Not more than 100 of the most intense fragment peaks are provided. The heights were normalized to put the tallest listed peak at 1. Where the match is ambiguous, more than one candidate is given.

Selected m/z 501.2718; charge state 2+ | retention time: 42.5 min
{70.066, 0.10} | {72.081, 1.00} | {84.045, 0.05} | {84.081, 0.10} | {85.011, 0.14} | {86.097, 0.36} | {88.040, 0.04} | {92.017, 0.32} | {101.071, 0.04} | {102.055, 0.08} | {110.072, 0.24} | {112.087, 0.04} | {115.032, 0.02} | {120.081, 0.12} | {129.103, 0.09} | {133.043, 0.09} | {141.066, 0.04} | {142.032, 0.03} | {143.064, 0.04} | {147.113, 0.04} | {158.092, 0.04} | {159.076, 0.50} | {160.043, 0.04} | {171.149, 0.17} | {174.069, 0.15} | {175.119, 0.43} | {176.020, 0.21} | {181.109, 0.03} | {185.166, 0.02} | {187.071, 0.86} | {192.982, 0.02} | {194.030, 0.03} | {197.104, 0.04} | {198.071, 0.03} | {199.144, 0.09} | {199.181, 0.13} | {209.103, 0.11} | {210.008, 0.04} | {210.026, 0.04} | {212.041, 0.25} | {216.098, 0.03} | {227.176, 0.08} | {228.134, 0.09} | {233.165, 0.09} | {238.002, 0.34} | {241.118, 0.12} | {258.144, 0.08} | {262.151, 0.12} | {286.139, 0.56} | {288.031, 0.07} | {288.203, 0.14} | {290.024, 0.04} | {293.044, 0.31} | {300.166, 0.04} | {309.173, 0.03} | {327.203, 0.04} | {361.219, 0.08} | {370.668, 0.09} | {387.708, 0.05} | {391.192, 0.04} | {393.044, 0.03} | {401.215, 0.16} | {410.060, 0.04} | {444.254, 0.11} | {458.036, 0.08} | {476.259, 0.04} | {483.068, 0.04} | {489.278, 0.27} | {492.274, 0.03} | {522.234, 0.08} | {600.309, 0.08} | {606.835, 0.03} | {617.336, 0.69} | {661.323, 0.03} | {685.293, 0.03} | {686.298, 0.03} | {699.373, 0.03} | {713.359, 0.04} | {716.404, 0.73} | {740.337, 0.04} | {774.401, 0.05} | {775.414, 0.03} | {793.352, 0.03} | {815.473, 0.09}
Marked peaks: 175.119 -> y1+ +R; 262.151 -> y2+ +S; 361.219 -> y3+ +V; 489.278 -> y4+ +Q; 617.336 -> y5+ +Q; 309.173 -> y5++; 716.404 -> y6+ +V; 815.473 -> y7+ +V; 187.071 -> b2+ +DA; 286.139 -> b3+ +V; 158.092 -> y1-NH3+; 600.309 -> y5-NH3+; 300.166 -> y5-H2O++; 699.373 -> y6-NH3+; 88.040 -> a1+; 159.076 -> a2+; 258.144 -> a3+; 171.149 -> int(VV-CO); 199.144 -> int(VV); 228.134 -> int(VQ); 327.203 -> int(VVQ); 72.081 -> imm(V); 84.045 -> imm(Q-NH3); 101.071 -> imm(Q); 112.087 -> imm(R-NH3)
Peptide call: DAVVQQVSR (prob. 0.99)
Molecular formula: C41H72N14O15; Mass error: -1.1 ppm; Share of listed intensity explained: 54%; Backbone bonds with an ion: 7 of 8; Source protein: Type IV pilus inner membrane component PilM (pilM, G3XD28); Position in protein: 266-274; Protein's organism: Pseudomonas aeruginosa; Residues the ladder does not order: D1-A2

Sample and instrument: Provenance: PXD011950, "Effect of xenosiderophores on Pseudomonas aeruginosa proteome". Species: Pseudomonas aeruginosa PAO1. Conditions of this sample: strain: PAO1; material: cell lysate; medium: iron-starvation medium. Protease used: trypsin. For these measurements the instrument was Q Exactive.